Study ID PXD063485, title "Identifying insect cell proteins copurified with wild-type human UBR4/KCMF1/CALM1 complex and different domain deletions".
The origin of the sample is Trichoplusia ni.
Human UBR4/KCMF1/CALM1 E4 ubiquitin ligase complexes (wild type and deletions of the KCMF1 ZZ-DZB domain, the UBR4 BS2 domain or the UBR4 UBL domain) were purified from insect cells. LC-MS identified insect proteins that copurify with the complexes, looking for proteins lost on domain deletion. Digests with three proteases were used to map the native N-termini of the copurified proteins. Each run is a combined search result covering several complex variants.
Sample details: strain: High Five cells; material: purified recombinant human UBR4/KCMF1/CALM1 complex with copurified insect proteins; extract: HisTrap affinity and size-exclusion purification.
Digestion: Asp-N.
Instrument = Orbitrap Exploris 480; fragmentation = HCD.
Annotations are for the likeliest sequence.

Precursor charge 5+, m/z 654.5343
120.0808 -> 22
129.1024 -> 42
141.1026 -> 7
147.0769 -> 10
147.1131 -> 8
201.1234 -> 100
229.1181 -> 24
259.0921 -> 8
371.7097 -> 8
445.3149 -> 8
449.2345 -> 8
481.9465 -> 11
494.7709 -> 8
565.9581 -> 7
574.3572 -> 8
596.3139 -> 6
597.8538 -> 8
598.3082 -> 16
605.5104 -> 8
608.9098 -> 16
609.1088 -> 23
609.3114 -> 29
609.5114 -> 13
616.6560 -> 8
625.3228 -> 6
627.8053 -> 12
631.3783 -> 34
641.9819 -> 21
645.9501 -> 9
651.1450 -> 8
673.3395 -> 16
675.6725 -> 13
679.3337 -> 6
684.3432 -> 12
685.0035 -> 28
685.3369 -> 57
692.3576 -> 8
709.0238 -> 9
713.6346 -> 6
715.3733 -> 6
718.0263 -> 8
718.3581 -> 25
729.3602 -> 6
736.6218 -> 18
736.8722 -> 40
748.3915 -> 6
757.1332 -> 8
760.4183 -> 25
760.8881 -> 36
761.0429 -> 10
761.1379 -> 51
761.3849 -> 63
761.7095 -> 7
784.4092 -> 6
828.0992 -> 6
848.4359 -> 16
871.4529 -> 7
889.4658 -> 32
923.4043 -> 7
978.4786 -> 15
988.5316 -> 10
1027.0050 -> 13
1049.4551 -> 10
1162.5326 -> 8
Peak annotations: y_1 = 147.1131, y_4 = 445.3149, y_5 = 574.3572, y_6 = 631.3783, y_7 = 760.4183, y_8 = 889.4658, y_9 = 988.5316, y_9 2+ = 494.7709, y_12 2+ = 673.3395, y_16 3+ = 596.3139, y_29 5+ = 608.9098, b_2 = 229.1181, b_21 3+ = 718.0263, b_22 3+ = 761.0429, y_1-H2O = 129.1024, y_7-H2O 2+ = 371.7097, y_8-H2O = 871.4529, a_2 = 201.1234, y_29 5+ M+1 = 609.1088, y_29 5+ M+2 = 609.3114, y_29 5+ M+3 = 609.5114
Best hit: DLPPAGEGKKEGSSEIKAEPMEVEEGEAKVK
Match probability: 90%
Formula: C139H230N36O52S; Monoisotopic mass: 3267.6181 Da; Bond coverage: 11 of 30; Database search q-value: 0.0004; From protein: SWI/SNF complex subunit SMARCC2 (LOC113499562, A0A7E5W5W6); Organism: Trichoplusia ni; Residues the ladder does not order: D1-L2, P3-E15, I16-E19, P20-M21, A28-V30